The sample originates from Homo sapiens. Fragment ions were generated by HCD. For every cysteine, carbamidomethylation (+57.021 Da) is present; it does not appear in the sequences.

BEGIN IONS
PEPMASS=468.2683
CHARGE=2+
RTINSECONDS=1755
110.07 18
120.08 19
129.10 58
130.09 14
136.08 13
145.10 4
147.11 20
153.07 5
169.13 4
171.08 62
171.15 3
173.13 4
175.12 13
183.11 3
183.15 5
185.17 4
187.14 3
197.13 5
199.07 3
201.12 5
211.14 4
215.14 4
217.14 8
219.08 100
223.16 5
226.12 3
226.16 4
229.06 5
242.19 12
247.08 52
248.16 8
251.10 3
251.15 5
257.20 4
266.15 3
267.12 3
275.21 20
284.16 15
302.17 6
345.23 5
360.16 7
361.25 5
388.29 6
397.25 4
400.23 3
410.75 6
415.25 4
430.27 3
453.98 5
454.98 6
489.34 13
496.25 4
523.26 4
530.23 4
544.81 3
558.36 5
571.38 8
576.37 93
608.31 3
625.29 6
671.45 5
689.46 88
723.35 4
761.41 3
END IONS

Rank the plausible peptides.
{"DMISTLKK": 0.99}

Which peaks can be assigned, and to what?
219.08: a2; 576.37: y5; 689.46: y6; 129.10: y1-H2O; 247.08: b2; 147.11: y1; 275.21: y2; 284.16: internal IST-H2O; 130.09: y1-NH3; 489.34: y4; 242.19: internal LK; 360.16: b3; 302.17: internal IST; 410.75: y7(2+); 388.29: y3; 197.13: internal TL-H2O; 229.06: b2-H2O; 671.45: y6-H2O; 201.12: internal IS; 345.23: y6(2+); 558.36: y5-H2O; 257.20: y2-H2O; 215.14: internal TL; 173.13: internal IS-CO; 415.25: internal ISTL; 530.23: b5-H2O; 187.14: internal TL-CO; 183.11: internal IS-H2O; 430.27: internal STLK

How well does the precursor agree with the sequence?
That is an error of +6.7 ppm, since the calculated m/z is 468.2652.

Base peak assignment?
Assignment for m/z 219.08: a2, i.e. the first 2 residues (DM), charge 1+, minus CO.

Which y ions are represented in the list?
y1, y2, y3, y4, y5, y6 and y7.